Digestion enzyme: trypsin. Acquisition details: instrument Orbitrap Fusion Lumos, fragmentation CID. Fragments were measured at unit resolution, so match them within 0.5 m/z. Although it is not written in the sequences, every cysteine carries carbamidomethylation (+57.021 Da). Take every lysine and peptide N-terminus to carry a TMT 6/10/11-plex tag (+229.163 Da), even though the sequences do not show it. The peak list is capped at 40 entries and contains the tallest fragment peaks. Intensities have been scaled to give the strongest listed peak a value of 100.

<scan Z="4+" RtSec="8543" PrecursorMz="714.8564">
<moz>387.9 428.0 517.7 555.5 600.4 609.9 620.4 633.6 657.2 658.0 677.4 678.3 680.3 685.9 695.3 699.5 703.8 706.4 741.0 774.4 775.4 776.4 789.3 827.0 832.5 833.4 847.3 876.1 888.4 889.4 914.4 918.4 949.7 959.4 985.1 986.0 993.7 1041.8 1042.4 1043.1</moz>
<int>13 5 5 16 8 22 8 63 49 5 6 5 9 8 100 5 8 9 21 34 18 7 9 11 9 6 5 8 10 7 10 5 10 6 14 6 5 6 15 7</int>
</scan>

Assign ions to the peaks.
ion	m/z
y7++	387.9
b13+++	555.5
b14+++	609.9
y5	620.4
b15+++	633.6
b16+++	657.2
y6	677.4
b17+++	695.3
y19+++	706.4
y7	774.4
y7 iso1	775.4
b20+++	789.3
b21+++	827.0
b13++	832.5
b22+++	876.1
y8	888.4
y8 iso1	889.4
b14++	914.4
b15++	949.7
y9	959.4
b16++	985.1
b17++	1042.4

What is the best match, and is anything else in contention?
LGPGWSHSCHAMLYAANPGQLFGR (prob. 99%)